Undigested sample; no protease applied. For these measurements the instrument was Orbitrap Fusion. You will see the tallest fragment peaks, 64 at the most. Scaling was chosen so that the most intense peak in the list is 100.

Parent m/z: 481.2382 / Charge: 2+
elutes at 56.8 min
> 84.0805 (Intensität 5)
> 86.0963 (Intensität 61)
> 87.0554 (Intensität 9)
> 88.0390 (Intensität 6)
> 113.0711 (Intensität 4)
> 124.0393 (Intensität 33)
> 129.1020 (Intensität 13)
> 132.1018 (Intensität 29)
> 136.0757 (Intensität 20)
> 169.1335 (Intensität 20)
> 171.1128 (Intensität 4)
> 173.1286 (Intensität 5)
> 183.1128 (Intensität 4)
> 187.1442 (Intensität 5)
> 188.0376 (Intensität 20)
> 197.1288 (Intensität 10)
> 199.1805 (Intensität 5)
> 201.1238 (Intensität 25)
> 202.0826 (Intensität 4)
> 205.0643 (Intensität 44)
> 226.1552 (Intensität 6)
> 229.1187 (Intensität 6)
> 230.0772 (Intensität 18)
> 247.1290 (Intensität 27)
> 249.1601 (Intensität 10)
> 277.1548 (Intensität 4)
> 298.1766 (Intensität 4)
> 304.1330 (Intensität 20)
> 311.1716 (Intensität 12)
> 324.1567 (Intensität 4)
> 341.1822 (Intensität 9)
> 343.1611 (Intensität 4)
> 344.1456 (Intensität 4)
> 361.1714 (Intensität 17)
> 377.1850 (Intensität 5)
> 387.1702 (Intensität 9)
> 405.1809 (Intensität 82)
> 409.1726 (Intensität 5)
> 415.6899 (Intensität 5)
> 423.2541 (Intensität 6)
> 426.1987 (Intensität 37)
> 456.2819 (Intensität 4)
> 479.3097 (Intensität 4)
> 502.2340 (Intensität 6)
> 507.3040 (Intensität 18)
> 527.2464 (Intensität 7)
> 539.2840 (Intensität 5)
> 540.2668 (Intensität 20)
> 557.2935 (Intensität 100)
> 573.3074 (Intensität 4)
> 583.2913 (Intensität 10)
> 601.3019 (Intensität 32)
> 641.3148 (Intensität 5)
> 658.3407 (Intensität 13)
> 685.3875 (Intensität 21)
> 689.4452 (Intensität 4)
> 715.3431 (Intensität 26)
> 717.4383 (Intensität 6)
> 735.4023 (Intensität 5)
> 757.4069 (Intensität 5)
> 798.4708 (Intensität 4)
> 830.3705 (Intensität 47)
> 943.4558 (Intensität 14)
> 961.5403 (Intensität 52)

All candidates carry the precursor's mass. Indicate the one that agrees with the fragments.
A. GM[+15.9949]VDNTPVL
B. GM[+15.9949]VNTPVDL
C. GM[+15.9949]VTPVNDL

GM[+15.9949]VTPVNDL, labeled C.

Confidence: very strong
Peak assignments: [(132.1018, "y1"), (247.1290, "y2"), (361.1714, "y3"), (557.2935, "y5"), (658.3407, "y6"), (757.4069, "y7"), (205.0643, "b2"), (304.1330, "b3"), (405.1809, "b4"), (502.2340, "b5"), (601.3019, "b6"), (715.3431, "b7"), (830.3705, "b8"), (229.1187, "y2-H2O"), (343.1611, "y3-H2O"), (344.1456, "y3-NH3"), (539.2840, "y5-H2O"), (540.2668, "y5-NH3"), (641.3148, "y6-NH3"), (341.1822, "b4-CH4SO"), (387.1702, "b4-H2O"), (583.2913, "b6-H2O"), (377.1850, "a4"), (573.3074, "a6"), (169.1335, "internal PV-CO"), (173.1286, "internal VT-CO"), (183.1128, "internal VT-H2O"), (197.1288, "internal PV"), (201.1238, "internal VT"), (202.0826, "internal ND-CO"), (230.0772, "internal ND"), (298.1766, "internal VTP"), (311.1716, "internal PVN"), (426.1987, "internal PVND"), (86.0963, "imm L/I"), (87.0554, "imm N"), (88.0390, "imm D")]